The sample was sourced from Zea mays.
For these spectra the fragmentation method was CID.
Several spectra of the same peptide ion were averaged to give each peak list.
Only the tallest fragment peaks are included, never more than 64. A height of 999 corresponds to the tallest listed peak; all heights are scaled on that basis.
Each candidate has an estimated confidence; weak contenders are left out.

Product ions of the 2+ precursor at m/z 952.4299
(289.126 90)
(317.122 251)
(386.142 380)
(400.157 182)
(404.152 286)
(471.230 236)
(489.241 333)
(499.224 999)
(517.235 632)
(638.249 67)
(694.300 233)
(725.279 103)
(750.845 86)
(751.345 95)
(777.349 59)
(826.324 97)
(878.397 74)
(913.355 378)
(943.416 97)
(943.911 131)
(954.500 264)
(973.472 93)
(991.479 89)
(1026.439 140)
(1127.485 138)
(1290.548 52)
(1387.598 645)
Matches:
1) C[Carbamidomethyl]GVSIPYTISTSTDC[Carbamidomethyl]SR (99%)
Mods: carbamidomethylation on C1 and carbamidomethylation on C15
Intensity explained: 89%
Source protein: Non-specific lipid-transfer protein (P19656)
Residues the ladder does not order: C1-V3, T13-R17
Ions assigned: 289.126 a3, 317.122 b3, 386.142 b4-H2O, 404.152 b4, 489.241 a5, 499.224 b5-H2O, 517.235 b5, 638.249 y5, 694.300 y12(2+), 725.279 y6, 750.845 y13(2+), 751.345 y13(2+) isotope, 777.349 b7, 826.324 y7, 878.397 b8, 913.355 y8, 943.416 p-H2O(2+), 943.911 p-NH3(2+), 973.472 b9-H2O, 991.479 b9, 1026.439 y9, 1127.485 y10, 1290.548 y11, 1387.598 y12